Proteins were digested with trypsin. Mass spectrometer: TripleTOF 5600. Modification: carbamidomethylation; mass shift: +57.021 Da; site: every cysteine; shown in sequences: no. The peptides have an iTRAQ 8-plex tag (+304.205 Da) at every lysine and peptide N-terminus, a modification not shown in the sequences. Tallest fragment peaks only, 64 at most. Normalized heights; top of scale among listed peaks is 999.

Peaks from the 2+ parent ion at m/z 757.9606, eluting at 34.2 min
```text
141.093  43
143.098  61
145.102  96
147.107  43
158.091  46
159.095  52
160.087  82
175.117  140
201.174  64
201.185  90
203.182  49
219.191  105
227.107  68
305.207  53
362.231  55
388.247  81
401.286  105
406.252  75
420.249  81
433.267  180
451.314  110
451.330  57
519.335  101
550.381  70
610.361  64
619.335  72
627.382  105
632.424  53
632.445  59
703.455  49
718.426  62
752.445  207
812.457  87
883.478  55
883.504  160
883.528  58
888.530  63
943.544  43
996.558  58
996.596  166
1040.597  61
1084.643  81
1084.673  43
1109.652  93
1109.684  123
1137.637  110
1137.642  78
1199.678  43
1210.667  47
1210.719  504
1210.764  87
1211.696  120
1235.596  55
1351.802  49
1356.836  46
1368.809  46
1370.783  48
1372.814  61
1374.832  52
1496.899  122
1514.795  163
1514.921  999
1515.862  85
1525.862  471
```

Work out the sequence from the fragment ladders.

The neutral mass of the precursor (m/z 757.9606, 2+) is 1513.907 Da.

y ions: C-terminus first, starting mass water plus a proton (19.018):
y1 175.117: +156.099 = R
y3 401.286: +226.169 = tentatively L/I + L/I
y5 627.382: +226.096 = possibly E + P
y7 812.457: +185.075 = possibly A + N, or G + Q
y8 883.504: +71.047 = A
y9 996.596: +113.092 = L/I
Whole peptide (MH+) minus the last y ion: 518.32 = possibly D + V, or L/I + T, after taking off the terminal +304.21

Stepping through the b ions from the N-terminus, beginning from a proton (1.007):
b1 406.252: +405.245 = T with the terminal +304.21
b2 519.335: +113.083 = L/I
b3 632.424: +113.089 = L/I
b4 703.455: +71.031 = A
b6 888.530: +185.075 = possibly A + N, or G + Q

Combined: TLLA[185.075][226.096][226.169]R. These steps give only the mass of each gap. I and L are not distinguished.

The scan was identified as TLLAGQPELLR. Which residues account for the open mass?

Gap 185.075 -> GQ (185.080)
Gap 226.096 -> PE (226.095)
Gap 226.169 -> LL (226.168)
The peptide's calculated mass is 1513.913 Da.

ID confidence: 99%
Ion assignments:
158.091	y1-NH3
175.117	y1
401.286	y3
406.252	b1
519.335	b2
610.361	y5-NH3
627.382	y5
632.424	b3
703.455	b4
812.457	y7
883.504	y8
888.530	b6
996.596	y9
1109.652	y10
1210.719	b9-NH3